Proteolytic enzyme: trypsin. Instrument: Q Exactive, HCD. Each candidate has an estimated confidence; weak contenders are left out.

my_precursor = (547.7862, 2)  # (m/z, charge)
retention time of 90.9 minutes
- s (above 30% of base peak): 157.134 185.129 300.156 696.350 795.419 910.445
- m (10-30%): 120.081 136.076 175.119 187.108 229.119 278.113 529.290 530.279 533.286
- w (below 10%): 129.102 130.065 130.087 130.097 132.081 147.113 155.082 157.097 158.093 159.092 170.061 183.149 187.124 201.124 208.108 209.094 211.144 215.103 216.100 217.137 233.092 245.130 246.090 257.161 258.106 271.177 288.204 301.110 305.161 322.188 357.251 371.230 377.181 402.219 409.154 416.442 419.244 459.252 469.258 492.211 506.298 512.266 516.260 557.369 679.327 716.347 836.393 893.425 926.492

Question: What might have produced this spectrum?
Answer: ALDVYNMLR
Est. probability: 99%

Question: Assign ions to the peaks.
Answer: imm(Y) at 136.076, a2 at 157.134, y1-NH3 at 158.093, y1 at 175.119, b2 at 185.129, internal DV-CO at 187.108, internal LD-CO at 201.124, internal DV at 215.103, internal ML-CO at 217.137, internal LD at 229.119, internal ML at 245.130, internal NM at 246.090, y2-NH3 at 271.177, internal YN at 278.113, y2 at 288.204, b3 at 300.156, internal VYN at 377.181, y3-NH3 at 402.219, internal YNM at 409.154, y3 at 419.244, internal DVYN at 492.211, y8++ at 512.266, y4-NH3 at 516.260, y4 at 533.286, y5-NH3 at 679.327, y5 at 696.350, y6 at 795.419, y7-NH3 at 893.425, y7 at 910.445

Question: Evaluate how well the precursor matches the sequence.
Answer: The computed m/z is 547.7868; the error is therefore -1.1 ppm.

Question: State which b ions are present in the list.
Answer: b2 and b3.

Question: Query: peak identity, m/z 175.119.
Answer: m/z 175.119 corresponds to y1, i.e. the last residue (R), charge 1+.